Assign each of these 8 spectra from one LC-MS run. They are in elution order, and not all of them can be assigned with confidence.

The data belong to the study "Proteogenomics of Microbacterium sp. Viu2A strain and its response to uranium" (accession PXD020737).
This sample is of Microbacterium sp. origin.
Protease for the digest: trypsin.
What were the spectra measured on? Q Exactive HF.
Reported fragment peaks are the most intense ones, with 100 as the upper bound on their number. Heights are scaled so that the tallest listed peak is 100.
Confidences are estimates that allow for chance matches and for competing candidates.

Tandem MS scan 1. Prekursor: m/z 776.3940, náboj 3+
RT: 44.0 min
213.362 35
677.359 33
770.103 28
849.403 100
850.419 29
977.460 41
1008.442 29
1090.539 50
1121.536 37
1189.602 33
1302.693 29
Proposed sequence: QHGGETNTSLIVLQGDGSEKTR
Reliability: 0.90
Modifications: none; Precursor mass error: +3.8 ppm; Matched intensity: 71%; Backbone bonds with an ion: 6 of 21; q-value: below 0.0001
Marked peaks:
ion	m/z
y6	677.36
y8	849.40
y9	977.46
b10-NH3	1008.44
y10	1090.54
y11	1189.60
y12	1302.69

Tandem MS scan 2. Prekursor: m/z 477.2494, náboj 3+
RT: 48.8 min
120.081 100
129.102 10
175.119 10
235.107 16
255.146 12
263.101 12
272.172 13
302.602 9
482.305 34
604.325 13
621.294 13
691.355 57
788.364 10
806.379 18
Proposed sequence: KYDVDPETPLPR
Reliability: 0.90
Modifications: none; Precursor mass error: +1.0 ppm; Matched intensity: 25%; Backbone bonds with an ion: 4 of 11; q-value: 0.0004
Marked peaks:
ion	m/z
y1	175.12
y2-NH3	255.15
y2	272.17
y4	482.31
b5	621.29

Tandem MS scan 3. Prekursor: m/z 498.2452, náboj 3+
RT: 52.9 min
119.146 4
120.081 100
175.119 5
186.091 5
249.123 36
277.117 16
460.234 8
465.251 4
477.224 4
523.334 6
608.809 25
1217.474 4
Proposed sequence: FEATDEALRPMGR
Reliability: 0.90
Modifications: none; Precursor mass error: -0.2 ppm; Matched intensity: 89%; Backbone bonds with an ion: 4 of 12; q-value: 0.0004
Marked peaks:
ion	m/z
imm F	120.08
y1	175.12
a2	249.12
b2	277.12
y4	460.23
y8++	465.25
y11++	608.81

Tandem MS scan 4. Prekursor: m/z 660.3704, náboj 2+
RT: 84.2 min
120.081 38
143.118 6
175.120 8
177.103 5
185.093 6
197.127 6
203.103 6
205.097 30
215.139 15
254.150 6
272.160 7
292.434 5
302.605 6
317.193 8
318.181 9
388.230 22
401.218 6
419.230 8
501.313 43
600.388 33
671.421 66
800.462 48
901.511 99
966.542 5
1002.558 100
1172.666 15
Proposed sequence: FGITTEAVIAAAR
Reliability: 0.99
Modifications: none; Precursor mass error: +1.3 ppm; Matched intensity: 96%; Backbone bonds with an ion: 11 of 12; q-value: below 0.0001
Marked peaks:
ion	m/z
imm F	120.08
y1	175.12
a2	177.10
int(TT-H2O)	185.09
int(IT-H2O)	197.13
int(TT)	203.10
b2	205.10
int(IT)	215.14
int(GIT-H2O)	254.15
int(GIT)	272.16
y3	317.19
b3	318.18
y4	388.23
b4-H2O	401.22
b4	419.23
y5	501.31
y6	600.39
y7	671.42
y8	800.46
y9	901.51
y10	1002.56
y12	1172.67

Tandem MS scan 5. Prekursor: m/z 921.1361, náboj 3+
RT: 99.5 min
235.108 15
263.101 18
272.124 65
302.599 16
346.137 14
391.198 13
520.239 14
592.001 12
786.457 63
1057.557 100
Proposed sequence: GVDFTQPTQSNGVFATLPDGVADRLR
Reliability: 0.60
Marked peaks:
ion	m/z
int(DF-CO)	235.11
int(DF)	263.10
b3	272.12
b5	520.24
y7	786.46
y20++	1057.56

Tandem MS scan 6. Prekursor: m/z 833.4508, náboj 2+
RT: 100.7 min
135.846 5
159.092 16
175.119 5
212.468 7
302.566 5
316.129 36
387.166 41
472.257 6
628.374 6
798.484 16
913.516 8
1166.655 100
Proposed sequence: WEALPGVDAVSPGVLR
Reliability: 0.90
Modifications: none; Precursor mass error: -0.9 ppm; Matched intensity: 91%; Backbone bonds with an ion: 7 of 15; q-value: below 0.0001
Marked peaks:
ion	m/z
imm W	159.09
y1	175.12
b2	316.13
b3	387.17
y6	628.37
y8	798.48
y9	913.52
y12	1166.66

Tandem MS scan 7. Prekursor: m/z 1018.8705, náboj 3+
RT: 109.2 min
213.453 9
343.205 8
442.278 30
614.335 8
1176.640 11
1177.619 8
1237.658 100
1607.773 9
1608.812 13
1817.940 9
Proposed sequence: LVELLGHPTESPYGNPIPGLDQLGDVPAR
Reliability: 0.60
Marked peaks:
ion	m/z
y3	343.21
y4	442.28
y6	614.34
b11	1176.64
y12	1237.66
b17	1817.94

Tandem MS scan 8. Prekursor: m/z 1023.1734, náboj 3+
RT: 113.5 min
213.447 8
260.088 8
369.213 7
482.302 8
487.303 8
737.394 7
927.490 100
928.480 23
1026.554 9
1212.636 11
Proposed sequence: TPIGLETAGPAHFGYDVEWVPVEDIAQR
Reliability: 0.60
Marked peaks:
ion	m/z
b4	369.21
b5	482.30
y4	487.30
y8	927.49
y9	1026.55
y10	1212.64